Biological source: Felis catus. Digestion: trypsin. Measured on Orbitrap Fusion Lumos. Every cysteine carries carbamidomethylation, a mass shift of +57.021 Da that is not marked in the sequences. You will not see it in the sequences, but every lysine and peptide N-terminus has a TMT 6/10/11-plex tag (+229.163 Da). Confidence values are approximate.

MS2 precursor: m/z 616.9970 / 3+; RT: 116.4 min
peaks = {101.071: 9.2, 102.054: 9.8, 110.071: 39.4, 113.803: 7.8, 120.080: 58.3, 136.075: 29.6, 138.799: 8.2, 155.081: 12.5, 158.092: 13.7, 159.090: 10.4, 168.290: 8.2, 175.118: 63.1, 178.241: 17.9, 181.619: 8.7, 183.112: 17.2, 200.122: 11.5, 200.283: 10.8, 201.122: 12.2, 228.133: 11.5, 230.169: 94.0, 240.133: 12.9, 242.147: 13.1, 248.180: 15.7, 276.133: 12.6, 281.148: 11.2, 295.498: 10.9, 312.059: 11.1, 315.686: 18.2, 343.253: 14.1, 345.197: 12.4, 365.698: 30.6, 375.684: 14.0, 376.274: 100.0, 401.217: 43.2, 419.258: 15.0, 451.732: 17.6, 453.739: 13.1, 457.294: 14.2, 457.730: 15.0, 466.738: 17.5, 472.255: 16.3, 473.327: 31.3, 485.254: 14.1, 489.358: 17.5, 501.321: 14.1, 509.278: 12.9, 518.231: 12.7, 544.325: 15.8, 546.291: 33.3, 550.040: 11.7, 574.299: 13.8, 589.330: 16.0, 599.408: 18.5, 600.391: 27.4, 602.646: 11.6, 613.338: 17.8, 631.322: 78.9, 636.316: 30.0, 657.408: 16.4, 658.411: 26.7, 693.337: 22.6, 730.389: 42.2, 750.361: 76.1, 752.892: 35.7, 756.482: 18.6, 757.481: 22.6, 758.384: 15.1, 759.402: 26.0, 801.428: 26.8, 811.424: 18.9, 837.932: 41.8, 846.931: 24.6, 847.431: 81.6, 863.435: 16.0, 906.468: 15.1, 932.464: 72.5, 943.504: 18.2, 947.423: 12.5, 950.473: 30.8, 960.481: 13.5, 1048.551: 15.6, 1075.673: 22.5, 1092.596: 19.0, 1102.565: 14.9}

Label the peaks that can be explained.
imm(E) (102.054), imm(F) (120.080), y1-NH3 (158.092), y1 (175.118), cleaved tag (230.169), internal-VAA (242.147), y5++ (315.686), b1 (345.197), y7++ (453.739), y4 (501.321), y5-NH3 (613.338), b4 (631.322), b5 (730.389), y14++ (752.892), y6 (759.402), b6 (801.428), b14++ (837.932), y7 (906.468), b8 (943.504), y8-NH3 (960.481), y9 (1048.551), y10-NH3 (1102.565)

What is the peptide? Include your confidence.
DATNVAAAFEEAVRR
Posterior probability: 99%
Also possible: none in contention

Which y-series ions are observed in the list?
y1, y4, y5, y6, y7, y9 and y14.

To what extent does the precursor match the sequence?
We calculate m/z 616.9970, so the error is -0.1 ppm.

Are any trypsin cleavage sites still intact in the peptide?
Count: 1. Location: after R14.

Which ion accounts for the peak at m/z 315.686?
That's y5++ at m/z 315.686, in other words the last 5 residues (EAVRR), charge 2+.